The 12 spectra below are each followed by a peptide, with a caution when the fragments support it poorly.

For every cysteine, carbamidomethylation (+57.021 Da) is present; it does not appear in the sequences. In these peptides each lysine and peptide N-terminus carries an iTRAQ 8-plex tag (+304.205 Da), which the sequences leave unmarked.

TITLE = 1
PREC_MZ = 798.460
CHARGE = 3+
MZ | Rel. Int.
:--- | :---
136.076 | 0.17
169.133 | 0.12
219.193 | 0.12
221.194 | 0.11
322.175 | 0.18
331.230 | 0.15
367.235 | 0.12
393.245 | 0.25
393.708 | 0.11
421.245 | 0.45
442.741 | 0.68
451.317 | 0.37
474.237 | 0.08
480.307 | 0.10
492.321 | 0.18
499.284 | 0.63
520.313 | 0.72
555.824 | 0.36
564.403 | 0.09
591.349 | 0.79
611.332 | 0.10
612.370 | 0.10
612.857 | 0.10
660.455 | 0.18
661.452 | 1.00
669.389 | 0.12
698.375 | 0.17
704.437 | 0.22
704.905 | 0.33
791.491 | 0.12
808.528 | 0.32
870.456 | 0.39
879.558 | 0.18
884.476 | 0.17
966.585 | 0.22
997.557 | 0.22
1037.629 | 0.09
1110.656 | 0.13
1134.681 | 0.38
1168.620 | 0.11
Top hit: DHDLVILLNAIATSCK at M+2 - very high
PTMs: only the fixed ones
Theoretical neutral mass: 2390.3453 Da
Share of listed intensity explained: 35%
Protein: fructose-bisphosphatase (PTTT1_LOCUS35814, A0A8J9X667)
Location: 15-30
Observed mass: 2392.358 Da (M+2 peak)
Peak labels: y1 (451.317), y3 (698.375), y5 (870.456), y8 (1168.620), b5 (884.476), b5^2+ (442.741), b6 (997.557), b6^2+ (499.284), b7^2+ (555.824), b8^2+ (612.370), b9^2+ (669.389), b10^2+ (704.905)

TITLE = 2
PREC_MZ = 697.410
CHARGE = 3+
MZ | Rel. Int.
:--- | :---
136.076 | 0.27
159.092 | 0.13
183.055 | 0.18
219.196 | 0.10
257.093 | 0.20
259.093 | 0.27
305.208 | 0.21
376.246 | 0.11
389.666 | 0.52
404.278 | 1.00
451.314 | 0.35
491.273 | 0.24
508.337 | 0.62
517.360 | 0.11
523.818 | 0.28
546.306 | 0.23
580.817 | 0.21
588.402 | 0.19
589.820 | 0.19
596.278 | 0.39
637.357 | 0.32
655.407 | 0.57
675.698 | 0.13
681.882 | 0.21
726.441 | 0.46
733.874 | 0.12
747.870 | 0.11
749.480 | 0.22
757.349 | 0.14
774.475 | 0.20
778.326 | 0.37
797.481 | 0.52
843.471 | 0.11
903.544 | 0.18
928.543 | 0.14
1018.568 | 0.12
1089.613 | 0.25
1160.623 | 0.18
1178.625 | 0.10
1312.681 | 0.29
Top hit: VPGLEQYSIAAFGK at M+2 - very high
PTMs: only the fixed ones
Theoretical neutral mass: 2087.1876 Da
Share of listed intensity explained: 40%
Protein: CCT-theta (PTTT1_LOCUS34590, A0A8J9S9C1)
Location: 413-426
Observed mass: 2089.208 Da (M+2 peak)
Peak labels: y1 (451.314), y2 (508.337), y3 (655.407), y4 (726.441), y5 (797.481), b1 (404.278), b6 (928.543), b8 (1178.625), b8-H2O (1160.623), imm Y (136.076)

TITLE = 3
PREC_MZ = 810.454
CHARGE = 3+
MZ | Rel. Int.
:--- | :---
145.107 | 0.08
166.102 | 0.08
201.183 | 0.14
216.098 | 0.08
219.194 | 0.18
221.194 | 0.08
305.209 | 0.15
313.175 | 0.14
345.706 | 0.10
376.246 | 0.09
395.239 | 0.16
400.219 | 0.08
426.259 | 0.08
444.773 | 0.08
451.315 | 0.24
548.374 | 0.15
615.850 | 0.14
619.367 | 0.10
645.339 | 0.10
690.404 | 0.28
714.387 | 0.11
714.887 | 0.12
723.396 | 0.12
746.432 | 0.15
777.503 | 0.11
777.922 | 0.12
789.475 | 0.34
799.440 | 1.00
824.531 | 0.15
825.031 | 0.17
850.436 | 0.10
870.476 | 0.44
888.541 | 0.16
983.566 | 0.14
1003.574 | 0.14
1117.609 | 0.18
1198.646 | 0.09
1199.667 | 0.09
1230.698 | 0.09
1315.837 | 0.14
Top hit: ATAAAVVN(deam)NLNTLAPSAAVQAR at M+1 - high; ATAAAVVNN(deam)LNTLAPSAAVQAR at M+1 - very low
PTMs: deamidation on N8
Theoretical neutral mass: 2427.3388 Da
Share of listed intensity explained: 52%
Protein: GYF domain-containing protein (PTTT1_LOCUS45594, A0A8J9SV53)
Location: 855-876
Observed mass: 2428.340 Da (M+1 peak)
Peak labels, taking the likeliest candidate: y8 (799.440), y8^2+ (400.219), y9 (870.476), y10 (983.566), y12 (1198.646), b1 (376.246), b4 (619.367), b5 (690.404), b6 (789.475), b7 (888.541), b8 (1003.574), b9 (1117.609), b10 (1230.698), internal-NT (216.098), intact tag (305.209)

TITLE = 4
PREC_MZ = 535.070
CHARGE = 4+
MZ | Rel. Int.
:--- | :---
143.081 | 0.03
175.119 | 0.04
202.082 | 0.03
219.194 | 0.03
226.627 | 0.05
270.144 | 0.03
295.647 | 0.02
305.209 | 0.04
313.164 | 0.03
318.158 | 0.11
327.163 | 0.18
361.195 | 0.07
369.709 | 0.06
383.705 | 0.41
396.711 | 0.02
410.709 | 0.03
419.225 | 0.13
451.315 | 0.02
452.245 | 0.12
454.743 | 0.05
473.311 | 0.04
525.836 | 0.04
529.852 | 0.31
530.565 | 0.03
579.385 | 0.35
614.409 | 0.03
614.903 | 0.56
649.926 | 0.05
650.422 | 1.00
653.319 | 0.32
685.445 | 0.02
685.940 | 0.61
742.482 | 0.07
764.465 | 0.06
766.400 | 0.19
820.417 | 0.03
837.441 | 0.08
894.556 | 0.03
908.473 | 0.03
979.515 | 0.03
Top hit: M(ox)SNLAAAVIRPQIK at M+1 - very high
PTMs: oxidation on M1
Theoretical neutral mass: 2135.2710 Da
Share of listed intensity explained: 72%
Protein: Aminotransferase (PHATRDRAFT_45701, B7FYK5)
Location: 290-303
Observed mass: 2136.251 Da (M+1 peak)
Peak labels: y1 (451.315), y5^2+ (473.311), y6^2+ (529.852), y7^2+ (579.385), y8^2+ (614.903), y9^2+ (650.422), y10^2+ (685.940), y11^2+ (742.482), b1 (452.245), b3 (653.319), b4 (766.400), b5 (837.441), b6 (908.473), b7 (979.515), b5-NH3 (820.417), precursor-NH3^4+ (530.565), internal-AA (143.081), internal-SN (202.082), intact tag (305.209)

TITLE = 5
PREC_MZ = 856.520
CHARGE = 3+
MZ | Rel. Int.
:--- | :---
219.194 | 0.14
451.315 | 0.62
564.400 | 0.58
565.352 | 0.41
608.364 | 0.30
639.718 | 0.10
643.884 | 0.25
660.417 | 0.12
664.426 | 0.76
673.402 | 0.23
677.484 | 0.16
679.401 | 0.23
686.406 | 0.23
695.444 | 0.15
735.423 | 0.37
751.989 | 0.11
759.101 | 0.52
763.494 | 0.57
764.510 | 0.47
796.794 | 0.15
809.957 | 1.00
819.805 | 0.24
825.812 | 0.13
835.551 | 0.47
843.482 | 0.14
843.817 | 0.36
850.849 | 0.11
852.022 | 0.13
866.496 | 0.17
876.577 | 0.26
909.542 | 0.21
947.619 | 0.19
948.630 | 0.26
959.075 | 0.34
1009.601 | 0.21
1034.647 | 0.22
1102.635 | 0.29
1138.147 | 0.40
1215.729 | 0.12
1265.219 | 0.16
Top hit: EIIVNTQLAANFLASLLK at M+1 - very high
PTMs: only the fixed ones
Theoretical neutral mass: 2565.5355 Da
Share of listed intensity explained: 26%
Protein: Ribosomal protein (PTTT1_LOCUS25626, A0A8J9X2Z5)
Location: 189-206
Observed mass: 2566.538 Da (M+1 peak)
Peak labels: y1 (451.315), y2 (564.400), y3 (677.484), y4 (764.510), y5 (835.551), y6 (948.630), b3 (660.417), b7 (1102.635), b8 (1215.729)

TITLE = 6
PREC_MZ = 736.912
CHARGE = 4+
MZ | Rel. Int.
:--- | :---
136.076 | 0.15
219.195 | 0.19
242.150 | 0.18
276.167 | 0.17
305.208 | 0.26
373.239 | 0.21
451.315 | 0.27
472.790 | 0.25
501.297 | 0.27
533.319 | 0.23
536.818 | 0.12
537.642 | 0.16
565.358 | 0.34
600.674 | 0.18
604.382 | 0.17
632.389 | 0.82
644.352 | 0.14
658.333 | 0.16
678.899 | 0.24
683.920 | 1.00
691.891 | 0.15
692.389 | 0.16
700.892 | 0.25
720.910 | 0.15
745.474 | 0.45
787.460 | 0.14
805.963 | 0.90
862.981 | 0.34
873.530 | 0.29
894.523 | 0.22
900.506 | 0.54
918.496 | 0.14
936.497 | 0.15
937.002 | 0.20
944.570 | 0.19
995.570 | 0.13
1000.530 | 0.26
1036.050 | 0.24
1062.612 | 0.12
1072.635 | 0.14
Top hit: DLVLQAGAM(ox)NPLLQQLHQN(deam)SK at M+1 - low; DLVLQAGAM(ox)NPLLQQLHQ(deam)NSK at M+1 - very low
Protein: Importin subunit alpha (PHATRDRAFT_29174, B7G5I4)
Location: 208-228
Observed mass: 2943.619 Da (M+1 peak)
Peak labels, taking the likeliest candidate: y1 (451.315), y5 (918.496), y8^2+ (644.352), y9^2+ (700.892), y11^2+ (805.963), y11^3+ (537.642), y12^2+ (862.981), y13^2+ (936.497), y15^2+ (1000.530), y16^2+ (1036.050), b2 (533.319), b3 (632.389), b4 (745.474), b5 (873.530), b6 (944.570), b8 (1072.635), y9-H2O^2+ (691.891), y9-NH3^2+ (692.389), internal-LQ (242.150), y13^2+ iso1 (937.002)

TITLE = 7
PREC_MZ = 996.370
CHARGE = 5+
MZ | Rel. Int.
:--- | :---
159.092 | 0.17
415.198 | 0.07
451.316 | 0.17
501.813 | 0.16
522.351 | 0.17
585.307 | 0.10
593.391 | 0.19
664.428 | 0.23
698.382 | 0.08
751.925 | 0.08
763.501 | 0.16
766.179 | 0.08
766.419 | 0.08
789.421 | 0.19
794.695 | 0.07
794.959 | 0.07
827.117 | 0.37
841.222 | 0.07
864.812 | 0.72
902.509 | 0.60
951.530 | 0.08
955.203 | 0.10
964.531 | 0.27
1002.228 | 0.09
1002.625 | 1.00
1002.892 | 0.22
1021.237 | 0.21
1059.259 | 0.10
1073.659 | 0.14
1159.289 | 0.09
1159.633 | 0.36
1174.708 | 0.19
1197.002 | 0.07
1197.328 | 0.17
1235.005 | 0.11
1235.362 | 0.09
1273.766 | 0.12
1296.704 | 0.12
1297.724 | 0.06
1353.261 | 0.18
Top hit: TIDAHDALLKSGPM(ox)YQLLLWIGLWDLIVTAPAAVAAAK at M+3 - moderate; TIDAH(ox)DALLKSGPMYQLLLWIGLWDLIVTAPAAVAAAK at M+3 - very low; TIDAHDALLKSGP(ox)MYQLLLWIGLWDLIVTAPAAVAAAK at M+3 - very low
Protein: Protein fucoxanthin chlorophyll a/c protein (PTTT1_LOCUS15975, A0A8J9X5E0)
Location: 105-142
Observed mass: 4976.814 Da (M+3 peak)
Peak labels, taking the likeliest candidate: y1 (451.316), y2 (522.351), y3 (593.391), y4 (664.428), y5 (763.501), y8 (1002.625), y8^2+ (501.813), y9 (1073.659), y10 (1174.708), y11 (1273.766), b16^3+ (789.421), b17^3+ (827.117), b18^2+ (1296.704), b18^3+ (864.812), b19^2+ (1353.261), b19^3+ (902.509), b20^3+ (964.531), b21^3+ (1002.228), b22^3+ (1021.237), b25^3+ (1159.289), b26^3+ (1197.002), internal-LWD (415.198), imm W (159.092), b25^3+ iso1 (1159.633), b26^3+ iso1 (1197.328)

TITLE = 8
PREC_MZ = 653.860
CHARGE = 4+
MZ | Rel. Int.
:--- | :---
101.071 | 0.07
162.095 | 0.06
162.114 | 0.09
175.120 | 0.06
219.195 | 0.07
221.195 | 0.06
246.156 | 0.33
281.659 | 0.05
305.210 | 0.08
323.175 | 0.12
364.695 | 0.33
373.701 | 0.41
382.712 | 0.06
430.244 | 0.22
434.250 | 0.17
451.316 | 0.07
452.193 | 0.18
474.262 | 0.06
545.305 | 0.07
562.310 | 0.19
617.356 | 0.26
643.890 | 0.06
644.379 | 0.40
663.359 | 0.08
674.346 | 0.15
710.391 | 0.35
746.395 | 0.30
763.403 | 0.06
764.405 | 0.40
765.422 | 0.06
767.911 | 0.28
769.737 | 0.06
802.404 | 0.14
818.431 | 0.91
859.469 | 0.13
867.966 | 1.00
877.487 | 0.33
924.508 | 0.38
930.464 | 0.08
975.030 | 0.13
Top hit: EQTTIVTDGKQQEAIDAR at M+1 - very high
PTMs: only the fixed ones
Theoretical neutral mass: 2610.4074 Da
Share of listed intensity explained: 69%
Protein: 60 kDa chaperonin (PTTT1_LOCUS29181, A0A8J9X3L6)
Location: 191-208
Observed mass: 2611.411 Da (M+1 peak)
Peak labels: y1 (175.120), y2 (246.156), y4 (474.262), y5 (545.305), y6 (674.346), y7 (802.404), y8 (930.464), y10^2+ (710.391), y11^2+ (767.911), y12^2+ (818.431), y13^2+ (867.966), y14^2+ (924.508), y15^2+ (975.030), b1 (434.250), b2 (562.310), b3 (663.359), b4 (764.405), b5 (877.487), b4-H2O (746.395), b5-H2O (859.469), imm Q (101.071), intact tag (305.210)

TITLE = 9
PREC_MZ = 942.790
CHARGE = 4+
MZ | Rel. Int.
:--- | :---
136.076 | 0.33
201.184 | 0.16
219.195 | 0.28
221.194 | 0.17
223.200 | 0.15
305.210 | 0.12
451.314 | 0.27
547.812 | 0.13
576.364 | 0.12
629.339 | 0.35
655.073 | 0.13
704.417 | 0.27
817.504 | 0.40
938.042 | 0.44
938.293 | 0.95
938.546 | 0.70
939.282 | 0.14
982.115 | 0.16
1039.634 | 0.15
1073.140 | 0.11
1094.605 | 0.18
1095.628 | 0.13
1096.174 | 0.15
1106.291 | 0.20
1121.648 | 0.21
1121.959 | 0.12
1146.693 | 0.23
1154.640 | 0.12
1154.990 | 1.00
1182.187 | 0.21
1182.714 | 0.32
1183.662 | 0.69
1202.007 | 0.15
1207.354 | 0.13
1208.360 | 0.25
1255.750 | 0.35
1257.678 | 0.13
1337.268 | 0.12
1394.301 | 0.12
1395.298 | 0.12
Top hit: TGIQIYNYFATLDEKYEILKK at M+1 - very high
PTMs: only the fixed ones
Theoretical neutral mass: 3766.1632 Da
Share of listed intensity explained: 59%
Protein: Uncharacterized protein (PTTT1_LOCUS1265, A0A8J9X013)
Location: 122-142
Observed mass: 3767.131 Da (M+1 peak)
Peak labels: y1 (451.314), y8^2+ (982.115), y8^3+ (655.073), y9^2+ (1039.634), y10^2+ (1096.174), y11^2+ (1146.693), y13^2+ (1255.750), y14^2+ (1337.268), y15^2+ (1394.301), b3 (576.364), b4 (704.417), b5 (817.504), b7 (1094.605), b8 (1257.678), b15^2+ (1183.662), b20^3+ (1106.291), precursor-H2O^4+ (938.042), precursor-NH3^4+ (938.293), imm Y (136.076), intact tag (305.210), precursor-NH3^4+ iso1 (938.546)

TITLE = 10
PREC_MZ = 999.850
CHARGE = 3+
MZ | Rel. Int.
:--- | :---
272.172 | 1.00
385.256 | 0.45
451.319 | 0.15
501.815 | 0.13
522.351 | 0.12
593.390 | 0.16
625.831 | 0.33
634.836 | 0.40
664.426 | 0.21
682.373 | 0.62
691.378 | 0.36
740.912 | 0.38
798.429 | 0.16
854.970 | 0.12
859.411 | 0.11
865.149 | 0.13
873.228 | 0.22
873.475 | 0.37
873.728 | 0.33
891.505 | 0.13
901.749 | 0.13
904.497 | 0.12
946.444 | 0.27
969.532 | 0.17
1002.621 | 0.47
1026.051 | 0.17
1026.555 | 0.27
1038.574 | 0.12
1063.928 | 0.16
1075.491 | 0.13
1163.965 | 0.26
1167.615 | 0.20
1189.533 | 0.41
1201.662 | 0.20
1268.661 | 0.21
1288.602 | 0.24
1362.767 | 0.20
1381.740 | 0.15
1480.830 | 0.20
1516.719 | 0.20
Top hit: ATVDSLFETLVDLVNESTEDELPR at M+1 - very high
PTMs: only the fixed ones
Theoretical neutral mass: 2995.5180 Da
Share of listed intensity explained: 38%
Protein: Uncharacterized protein (PHATRDRAFT_48259, B7G6I7)
Location: 375-398
Observed mass: 2996.528 Da (M+1 peak)
Peak labels: y2 (272.172), y3 (385.256), y7 (859.411), y8 (946.444), y9 (1075.491), y10 (1189.533), y11 (1288.602), y13 (1516.719), b6 (891.505), b7 (1038.574), b8 (1167.615), b9 (1268.661), b10 (1381.740), b11 (1480.830)

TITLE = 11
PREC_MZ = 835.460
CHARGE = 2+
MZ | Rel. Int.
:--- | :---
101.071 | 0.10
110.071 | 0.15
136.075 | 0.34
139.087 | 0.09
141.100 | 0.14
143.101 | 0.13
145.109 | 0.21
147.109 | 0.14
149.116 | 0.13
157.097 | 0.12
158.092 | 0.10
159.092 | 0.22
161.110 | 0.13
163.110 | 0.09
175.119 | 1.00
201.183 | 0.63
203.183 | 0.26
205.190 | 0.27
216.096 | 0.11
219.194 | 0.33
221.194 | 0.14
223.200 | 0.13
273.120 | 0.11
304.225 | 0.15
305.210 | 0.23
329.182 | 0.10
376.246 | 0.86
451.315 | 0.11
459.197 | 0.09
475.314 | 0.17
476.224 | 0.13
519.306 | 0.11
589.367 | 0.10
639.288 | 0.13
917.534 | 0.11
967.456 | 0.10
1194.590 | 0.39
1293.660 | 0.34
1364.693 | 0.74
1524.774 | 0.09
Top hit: AVGGLSQLYWDR at M+1 - very high
PTMs: only the fixed ones
Theoretical neutral mass: 1667.8938 Da
Share of listed intensity explained: 54%
Protein: Citrate synthase (PHATRDRAFT_30145, B7G9P5)
Location: 437-448
Observed mass: 1668.905 Da (M+1 peak)
Peak labels: y1 (175.119), y3 (476.224), y4 (639.288), y7 (967.456), y10 (1194.590), y11 (1293.660), b1 (376.246), b2 (475.314), b4 (589.367), b7 (917.534), y1-NH3 (158.092), y2-NH3 (273.120), y3-NH3 (459.197), internal-VG (157.097), internal-SQ (216.096), internal-LSQ (329.182), imm Q (101.071), imm Y (136.075), imm W (159.092), intact tag (305.210)

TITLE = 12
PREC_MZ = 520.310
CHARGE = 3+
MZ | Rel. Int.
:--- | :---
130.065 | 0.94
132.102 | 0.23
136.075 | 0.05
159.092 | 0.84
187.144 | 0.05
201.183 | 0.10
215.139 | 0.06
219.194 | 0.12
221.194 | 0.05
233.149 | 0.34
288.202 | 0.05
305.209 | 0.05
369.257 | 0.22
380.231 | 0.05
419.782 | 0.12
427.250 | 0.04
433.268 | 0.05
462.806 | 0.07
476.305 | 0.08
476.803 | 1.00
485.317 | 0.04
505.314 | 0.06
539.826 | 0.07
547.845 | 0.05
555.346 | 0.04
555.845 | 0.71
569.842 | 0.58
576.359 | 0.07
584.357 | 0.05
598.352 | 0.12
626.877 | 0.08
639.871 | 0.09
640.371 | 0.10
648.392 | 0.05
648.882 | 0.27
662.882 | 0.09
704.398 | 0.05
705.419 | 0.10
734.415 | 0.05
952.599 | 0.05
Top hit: KTNWWTL at M+2 - very high
PTMs: only the fixed ones
Theoretical neutral mass: 1555.8972 Da
Share of listed intensity explained: 50%
Protein: Uncharacterized protein (PHATRDRAFT_32471, B7FRR7)
Location: 151-157
Observed mass: 1557.908 Da (M+2 peak)
Peak labels: y1 (132.102), y2 (233.149), b1^2+ (369.257), b2^2+ (419.782), b3 (952.599), b3^2+ (476.803), b4^2+ (569.842), b5^2+ (662.882), y2-H2O (215.139), b6-H2O^2+ (704.398), imm W (159.092), intact tag (305.209)

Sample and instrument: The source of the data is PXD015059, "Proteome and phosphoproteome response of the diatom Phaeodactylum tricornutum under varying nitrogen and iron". Sample origin: Phaeodactylum tricornutum. Enzyme: trypsin. The instrument was LTQ Orbitrap Velos.